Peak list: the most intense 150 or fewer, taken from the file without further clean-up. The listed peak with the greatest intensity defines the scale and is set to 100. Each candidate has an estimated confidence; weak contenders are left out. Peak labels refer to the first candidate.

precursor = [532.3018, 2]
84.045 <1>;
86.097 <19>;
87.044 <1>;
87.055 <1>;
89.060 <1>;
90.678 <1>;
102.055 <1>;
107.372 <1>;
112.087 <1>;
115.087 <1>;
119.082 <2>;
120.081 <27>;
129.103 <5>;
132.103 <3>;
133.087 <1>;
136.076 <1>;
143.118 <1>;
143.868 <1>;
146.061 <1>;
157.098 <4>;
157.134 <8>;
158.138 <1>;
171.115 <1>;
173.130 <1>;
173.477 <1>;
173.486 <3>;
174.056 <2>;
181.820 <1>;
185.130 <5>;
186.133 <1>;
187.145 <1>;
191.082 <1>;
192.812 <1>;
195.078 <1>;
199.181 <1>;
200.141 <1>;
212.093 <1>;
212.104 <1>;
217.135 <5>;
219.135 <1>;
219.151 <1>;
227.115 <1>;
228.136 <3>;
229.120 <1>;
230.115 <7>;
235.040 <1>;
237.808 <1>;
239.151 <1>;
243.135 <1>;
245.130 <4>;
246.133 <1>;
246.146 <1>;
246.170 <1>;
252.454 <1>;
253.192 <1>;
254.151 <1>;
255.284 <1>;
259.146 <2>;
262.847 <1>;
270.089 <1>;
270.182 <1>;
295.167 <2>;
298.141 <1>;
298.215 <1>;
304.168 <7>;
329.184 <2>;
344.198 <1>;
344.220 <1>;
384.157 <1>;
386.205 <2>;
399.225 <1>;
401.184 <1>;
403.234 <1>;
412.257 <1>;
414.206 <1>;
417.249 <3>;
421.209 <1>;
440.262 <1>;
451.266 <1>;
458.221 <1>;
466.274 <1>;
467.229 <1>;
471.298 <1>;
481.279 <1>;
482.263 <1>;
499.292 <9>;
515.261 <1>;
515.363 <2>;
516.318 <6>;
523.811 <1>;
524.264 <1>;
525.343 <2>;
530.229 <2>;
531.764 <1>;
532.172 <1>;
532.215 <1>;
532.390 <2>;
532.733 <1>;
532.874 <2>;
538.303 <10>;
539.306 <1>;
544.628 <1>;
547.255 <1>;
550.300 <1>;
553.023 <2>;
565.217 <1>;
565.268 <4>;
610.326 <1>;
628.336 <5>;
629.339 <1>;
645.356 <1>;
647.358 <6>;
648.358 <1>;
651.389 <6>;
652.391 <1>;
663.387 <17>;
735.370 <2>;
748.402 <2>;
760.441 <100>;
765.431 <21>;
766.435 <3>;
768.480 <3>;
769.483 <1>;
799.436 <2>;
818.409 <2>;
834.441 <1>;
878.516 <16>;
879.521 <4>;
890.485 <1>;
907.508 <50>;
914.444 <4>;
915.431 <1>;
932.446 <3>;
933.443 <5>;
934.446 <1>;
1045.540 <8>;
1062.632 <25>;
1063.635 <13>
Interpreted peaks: 84.05 (immonium E-H2O), 86.10 (immonium L/I), 102.06 (immonium E), 112.09 (immonium R-NH3), 120.08 (immonium F), 129.10 (a2), 132.10 (y1), 157.10 (b2), 217.14 (int(FP-CO)), 243.14 (y2-H2O), 245.13 (int(FP)), 246.13 (int(FP) iso1), 304.17 (b3), 344.20 (int(VFP)), 417.25 (y3), 499.29 (y4-NH3), 516.32 (y4), 647.36 (b6), 648.36 (b6 iso1), 663.39 (y5), 760.44 (y6), 890.49 (y7-NH3), 907.51 (y7)
Possible peptides:
- GVFPFVREL (99%)
Mods: none
Intensity explained: 51%
Bond coverage: 6 of 8
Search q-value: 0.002
Protein: 4'-phosphopantetheine phosphatase (PANK4, Q9NVE7)
Position in protein: 632-640
Order not shown by the fragments: G1-V2, R7-E8

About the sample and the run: The sample under study is from Homo sapiens. Experimental condition: run type: fraction series; strain: SK-N-MC expressing HLA-A*02:01; material: cells; health: Ewing sarcoma; treatment: untreated; extract: HLA class I peptides (bb7.2 immunoprecipitation); fraction: 9. Enzyme: none (no digestion step). For these measurements the instrument was Orbitrap Fusion.